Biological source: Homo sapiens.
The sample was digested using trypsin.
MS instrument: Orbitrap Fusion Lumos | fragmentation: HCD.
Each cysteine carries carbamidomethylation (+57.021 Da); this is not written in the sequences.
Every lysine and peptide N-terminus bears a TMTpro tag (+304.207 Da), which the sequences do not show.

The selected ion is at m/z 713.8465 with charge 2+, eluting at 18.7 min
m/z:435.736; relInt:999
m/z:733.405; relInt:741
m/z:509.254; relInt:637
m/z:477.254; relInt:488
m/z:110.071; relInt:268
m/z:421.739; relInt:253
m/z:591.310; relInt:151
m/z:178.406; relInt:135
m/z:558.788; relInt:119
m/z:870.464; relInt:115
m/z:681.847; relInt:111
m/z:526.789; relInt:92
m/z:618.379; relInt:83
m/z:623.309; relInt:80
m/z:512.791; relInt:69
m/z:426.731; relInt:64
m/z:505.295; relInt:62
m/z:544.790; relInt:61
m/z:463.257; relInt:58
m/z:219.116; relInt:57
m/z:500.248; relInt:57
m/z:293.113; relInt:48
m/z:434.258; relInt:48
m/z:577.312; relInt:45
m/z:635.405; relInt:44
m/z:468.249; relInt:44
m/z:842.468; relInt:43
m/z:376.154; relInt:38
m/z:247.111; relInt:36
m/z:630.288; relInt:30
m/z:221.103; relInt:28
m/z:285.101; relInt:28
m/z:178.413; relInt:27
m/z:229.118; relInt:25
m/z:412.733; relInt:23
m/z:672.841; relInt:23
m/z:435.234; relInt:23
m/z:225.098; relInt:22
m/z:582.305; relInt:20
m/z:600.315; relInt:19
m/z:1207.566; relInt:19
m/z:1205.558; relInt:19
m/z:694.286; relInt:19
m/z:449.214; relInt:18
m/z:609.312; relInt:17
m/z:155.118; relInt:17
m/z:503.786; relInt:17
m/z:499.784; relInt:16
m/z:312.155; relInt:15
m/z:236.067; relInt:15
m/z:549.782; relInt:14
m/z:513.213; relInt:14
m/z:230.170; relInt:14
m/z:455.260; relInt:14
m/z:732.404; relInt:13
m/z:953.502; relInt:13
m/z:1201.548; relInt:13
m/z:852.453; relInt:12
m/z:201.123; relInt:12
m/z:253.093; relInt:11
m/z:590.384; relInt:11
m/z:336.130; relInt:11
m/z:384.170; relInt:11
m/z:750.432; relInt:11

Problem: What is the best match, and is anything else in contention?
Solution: EALDHM[Oxidation]VEY [99%]

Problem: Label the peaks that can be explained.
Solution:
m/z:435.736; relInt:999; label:b(5)++
m/z:733.405; relInt:741; label:b(4)
m/z:509.254; relInt:637; label:b(6)++
m/z:477.254; relInt:488; label:?
m/z:110.071; relInt:268; label:Imm-H
m/z:421.739; relInt:253; label:?
m/z:591.310; relInt:151; label:?
m/z:178.406; relInt:135; label:?
m/z:558.788; relInt:119; label:b(7)++
m/z:870.464; relInt:115; label:b(5)
m/z:681.847; relInt:111; label:prec-CH4SO++
m/z:526.789; relInt:92; label:?
m/z:618.379; relInt:83; label:b(3)
m/z:623.309; relInt:80; label:b(8)++
m/z:512.791; relInt:69; label:?
m/z:426.731; relInt:64; label:b(5)-H2O++
m/z:505.295; relInt:62; label:b(2)
m/z:544.790; relInt:61; label:?
m/z:463.257; relInt:58; label:?
m/z:219.116; relInt:57; label:int M[Oxidation]V-CO
m/z:500.248; relInt:57; label:b(6)-H2O++
m/z:293.113; relInt:48; label:y(2)-H2O
m/z:434.258; relInt:48; label:b(1)
m/z:577.312; relInt:45; label:?
m/z:635.405; relInt:44; label:?
m/z:468.249; relInt:44; label:?
m/z:842.468; relInt:43; label:a(5)
m/z:376.154; relInt:38; label:int M[Oxidation]VE
m/z:247.111; relInt:36; label:int M[Oxidation]V
m/z:630.288; relInt:30; label:y(5)-CH4SO
m/z:221.103; relInt:28; label:?
m/z:285.101; relInt:28; label:int HM[Oxidation]
m/z:178.413; relInt:27; label:?
m/z:229.118; relInt:25; label:int LD
m/z:412.733; relInt:23; label:?
m/z:672.841; relInt:23; label:?
m/z:435.234; relInt:23; label:?
m/z:225.098; relInt:22; label:int DH-CO
m/z:582.305; relInt:20; label:?
m/z:600.315; relInt:19; label:?
m/z:1207.566; relInt:19; label:?
m/z:1205.558; relInt:19; label:?
m/z:694.286; relInt:19; label:y(5)
m/z:449.214; relInt:18; label:?
m/z:609.312; relInt:17; label:?
m/z:155.118; relInt:17; label:?
m/z:503.786; relInt:17; label:?
m/z:499.784; relInt:16; label:?
m/z:312.155; relInt:15; label:?
m/z:236.067; relInt:15; label:?
m/z:549.782; relInt:14; label:b(7)-H2O++
m/z:513.213; relInt:14; label:int LDHM[Oxidation]
m/z:230.170; relInt:14; label:?
m/z:455.260; relInt:14; label:?
m/z:732.404; relInt:13; label:?
m/z:953.502; relInt:13; label:b(6)-CH4SO
m/z:1201.548; relInt:13; label:?
m/z:852.453; relInt:12; label:b(5)-H2O
m/z:201.123; relInt:12; label:int LD-CO
m/z:253.093; relInt:11; label:int DH
m/z:590.384; relInt:11; label:a(3)
m/z:336.130; relInt:11; label:?
m/z:384.170; relInt:11; label:int HM[Oxidation]V
m/z:750.432; relInt:11; label:?

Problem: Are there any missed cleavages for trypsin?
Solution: No.